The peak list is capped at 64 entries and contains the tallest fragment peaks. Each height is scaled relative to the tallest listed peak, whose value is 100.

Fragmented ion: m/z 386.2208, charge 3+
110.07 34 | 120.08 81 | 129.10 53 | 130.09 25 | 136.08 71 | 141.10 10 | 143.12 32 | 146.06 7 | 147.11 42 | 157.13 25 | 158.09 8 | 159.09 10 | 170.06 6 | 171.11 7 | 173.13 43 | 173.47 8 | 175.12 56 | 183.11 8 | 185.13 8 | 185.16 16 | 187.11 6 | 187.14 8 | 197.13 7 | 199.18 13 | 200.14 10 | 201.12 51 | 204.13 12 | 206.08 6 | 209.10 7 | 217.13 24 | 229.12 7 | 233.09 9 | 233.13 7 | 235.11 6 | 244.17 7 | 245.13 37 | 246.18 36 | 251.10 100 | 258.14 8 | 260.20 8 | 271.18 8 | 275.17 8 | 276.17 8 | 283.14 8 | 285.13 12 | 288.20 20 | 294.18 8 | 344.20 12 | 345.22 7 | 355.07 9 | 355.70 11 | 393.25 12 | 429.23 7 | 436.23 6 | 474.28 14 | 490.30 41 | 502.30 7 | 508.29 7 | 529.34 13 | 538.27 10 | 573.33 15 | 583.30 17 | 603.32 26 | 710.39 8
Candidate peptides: {"VSIFHALNQK": 0.99}
Modified residues: none
Elemental formula: C53H85N15O14
Explained intensity: 26%
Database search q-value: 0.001
Observed mass: 1155.641 Da
Residues whose order the peaks leave open: V1-S2, L7-N8
Fragment assignments:
| m/z | ion |
|---|---|
| 110.07 | Imm-H |
| 120.08 | Imm-F |
| 129.10 | y1-H2O |
| 130.09 | y1-NH3 |
| 147.11 | y1 |
| 187.11 | b2 |
| 258.14 | y2-NH3 |
| 275.17 | y2 |
| 355.70 | y6++ |
| 429.23 | y7++ |
| 436.23 | internal-HALN |
| 502.30 | y4 |
| 573.33 | y5 |
| 710.39 | y6 |

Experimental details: Digestion of the proteins employed trypsin. The peptide ions were fragmented by HCD; the mass spectrometer was Orbitrap Fusion.